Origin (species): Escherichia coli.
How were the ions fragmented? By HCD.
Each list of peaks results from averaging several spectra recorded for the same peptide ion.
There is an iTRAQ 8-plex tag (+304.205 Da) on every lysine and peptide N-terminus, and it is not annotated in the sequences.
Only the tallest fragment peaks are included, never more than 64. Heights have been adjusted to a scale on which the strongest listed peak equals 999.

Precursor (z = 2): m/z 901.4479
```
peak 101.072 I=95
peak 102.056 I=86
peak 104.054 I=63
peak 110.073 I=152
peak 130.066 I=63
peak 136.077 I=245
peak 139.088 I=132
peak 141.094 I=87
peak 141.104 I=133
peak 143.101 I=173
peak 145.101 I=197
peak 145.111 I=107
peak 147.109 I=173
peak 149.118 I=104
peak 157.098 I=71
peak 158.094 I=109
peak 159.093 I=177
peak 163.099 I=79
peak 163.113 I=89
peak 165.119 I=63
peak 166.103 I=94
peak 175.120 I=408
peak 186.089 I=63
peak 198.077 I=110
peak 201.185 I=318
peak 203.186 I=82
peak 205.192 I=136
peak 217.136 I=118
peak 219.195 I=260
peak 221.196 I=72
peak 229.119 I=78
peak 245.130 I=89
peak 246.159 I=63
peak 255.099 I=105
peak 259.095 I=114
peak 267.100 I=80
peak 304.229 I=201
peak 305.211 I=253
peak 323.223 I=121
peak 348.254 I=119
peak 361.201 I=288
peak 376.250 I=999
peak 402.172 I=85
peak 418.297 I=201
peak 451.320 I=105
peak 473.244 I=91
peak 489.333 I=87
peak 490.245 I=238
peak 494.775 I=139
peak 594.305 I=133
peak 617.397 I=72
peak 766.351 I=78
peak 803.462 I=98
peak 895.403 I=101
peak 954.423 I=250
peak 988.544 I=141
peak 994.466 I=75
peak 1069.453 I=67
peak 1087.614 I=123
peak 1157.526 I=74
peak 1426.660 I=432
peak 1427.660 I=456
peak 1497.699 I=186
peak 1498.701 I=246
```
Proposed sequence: APFLDMAFDEWR, very high
Elemental formula: C77[13C]7H120N19[15N]O22S
Calculated monoisotopic mass: 1800.8812 Da
Bonds covered: 6 of 11
Organism: Escherichia coli
Order not fixed by the main ion series: P2-L4, M6-D9
Labelled peaks:
175.120 y1
361.201 y2
490.245 y3
954.423 y7
1069.453 y8
1426.660 y11
376.250 b1
158.094 y1-NH3
348.254 a1
473.244 int. PFLD
102.056 Imm-E
104.054 Imm-M
159.093 Imm-W
305.211 tag ion
1427.660 y11 iso1